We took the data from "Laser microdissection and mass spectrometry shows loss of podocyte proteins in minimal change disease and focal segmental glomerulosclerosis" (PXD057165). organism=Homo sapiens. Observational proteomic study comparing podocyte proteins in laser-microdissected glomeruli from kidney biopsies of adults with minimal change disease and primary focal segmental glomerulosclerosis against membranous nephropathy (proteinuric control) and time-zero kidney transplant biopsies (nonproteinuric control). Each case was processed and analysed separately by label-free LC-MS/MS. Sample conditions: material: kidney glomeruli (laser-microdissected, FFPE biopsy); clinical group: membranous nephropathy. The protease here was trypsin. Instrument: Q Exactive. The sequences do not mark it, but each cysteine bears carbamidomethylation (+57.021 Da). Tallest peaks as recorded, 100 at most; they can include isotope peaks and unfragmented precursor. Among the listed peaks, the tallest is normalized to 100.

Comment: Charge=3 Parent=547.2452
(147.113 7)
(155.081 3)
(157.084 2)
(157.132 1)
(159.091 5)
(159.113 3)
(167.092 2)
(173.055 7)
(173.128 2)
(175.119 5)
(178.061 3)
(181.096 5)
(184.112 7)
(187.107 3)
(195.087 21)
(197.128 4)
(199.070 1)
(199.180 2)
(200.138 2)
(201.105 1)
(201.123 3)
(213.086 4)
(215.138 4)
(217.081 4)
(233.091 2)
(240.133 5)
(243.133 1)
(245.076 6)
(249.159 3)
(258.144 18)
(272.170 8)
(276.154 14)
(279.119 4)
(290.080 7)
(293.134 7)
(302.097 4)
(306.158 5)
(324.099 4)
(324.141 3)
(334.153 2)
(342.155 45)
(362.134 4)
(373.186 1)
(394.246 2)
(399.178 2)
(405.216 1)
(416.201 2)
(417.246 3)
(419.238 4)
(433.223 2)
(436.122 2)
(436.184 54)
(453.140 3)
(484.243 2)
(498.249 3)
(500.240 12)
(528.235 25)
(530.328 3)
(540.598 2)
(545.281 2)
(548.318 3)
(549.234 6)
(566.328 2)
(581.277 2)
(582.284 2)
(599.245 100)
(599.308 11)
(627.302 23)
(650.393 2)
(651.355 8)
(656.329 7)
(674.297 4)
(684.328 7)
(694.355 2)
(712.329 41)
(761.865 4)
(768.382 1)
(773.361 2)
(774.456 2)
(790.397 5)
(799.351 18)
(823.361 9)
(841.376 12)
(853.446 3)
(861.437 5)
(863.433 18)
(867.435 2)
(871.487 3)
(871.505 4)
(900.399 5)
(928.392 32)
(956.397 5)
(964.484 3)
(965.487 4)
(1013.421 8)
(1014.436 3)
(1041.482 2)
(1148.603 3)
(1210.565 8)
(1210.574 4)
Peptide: GHFWVGDELYCEK
Confidence: confident, 99%
Modified residues: only the fixed ones
Chemical formula: C75H102N18O22S
Matched intensity: 71%
Protein: PDZ and LIM domain protein 2 (PDLIM2, Q96JY6)
Taxon: Homo sapiens
Neutral mass: 1638.714 Da
Fragment annotation: y1 (147.113), y2 (276.154), y3 (436.184), y4 (599.245), y5 (712.329), y6 (841.376), y7 (956.397), y8 (1013.421), b2 (195.087), b3 (342.155), b4 (528.235), b5 (627.302), b6 (684.328), b7 (799.351), b8 (928.392), b9 (1041.482), y2-H2O (258.144), y6-H2O (823.361), b3-H2O (324.141), a2 (167.092), a4 (500.240), a5 (599.308), a6 (656.329), a8 (900.399), internal GD (173.055), internal EL-CO (215.138), internal DE-CO (217.081), internal EL (243.133), internal DE (245.076), internal CE (290.080), internal GDE (302.097), internal FW-CO (306.158), internal YC (324.099), internal FW (334.153), internal FWV (433.223), internal YCE (453.140), immonium W (159.091)